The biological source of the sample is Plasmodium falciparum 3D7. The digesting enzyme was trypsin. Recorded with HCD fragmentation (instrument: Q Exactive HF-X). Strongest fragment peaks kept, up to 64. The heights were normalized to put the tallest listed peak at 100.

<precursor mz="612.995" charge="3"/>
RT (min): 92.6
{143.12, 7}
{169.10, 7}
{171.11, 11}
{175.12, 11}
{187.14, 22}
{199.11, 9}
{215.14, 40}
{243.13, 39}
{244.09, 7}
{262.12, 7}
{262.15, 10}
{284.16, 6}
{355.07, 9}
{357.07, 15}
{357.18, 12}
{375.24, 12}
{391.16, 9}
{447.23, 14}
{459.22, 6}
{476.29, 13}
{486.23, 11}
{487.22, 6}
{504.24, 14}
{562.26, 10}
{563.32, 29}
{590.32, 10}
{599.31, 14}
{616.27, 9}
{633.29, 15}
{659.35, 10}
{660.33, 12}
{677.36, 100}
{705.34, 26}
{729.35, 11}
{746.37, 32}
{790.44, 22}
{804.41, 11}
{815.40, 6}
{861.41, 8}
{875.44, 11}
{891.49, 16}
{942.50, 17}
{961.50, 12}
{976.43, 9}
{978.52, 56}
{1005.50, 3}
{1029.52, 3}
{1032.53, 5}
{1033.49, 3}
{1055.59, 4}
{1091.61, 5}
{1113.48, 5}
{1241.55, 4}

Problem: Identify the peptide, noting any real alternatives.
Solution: IEIENFISTINSTISR (confidence 99%)

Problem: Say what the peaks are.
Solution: y1 at 175.12, a2 at 215.14, b2 at 243.13, internal EN at 244.09, internal NF at 262.12, y2 at 262.15, internal IEN at 357.18, internal ENF at 391.16, y4 at 476.29, internal IENF at 504.24, y5 at 563.32, b5 at 599.31, y6-H2O at 659.35, y6-NH3 at 660.33, y6 at 677.36, b6-NH3 at 729.35, b6 at 746.37, y7 at 790.44, y8 at 891.49, y9-NH3 at 961.50, y9 at 978.52, b9-H2O at 1029.52, y10 at 1091.61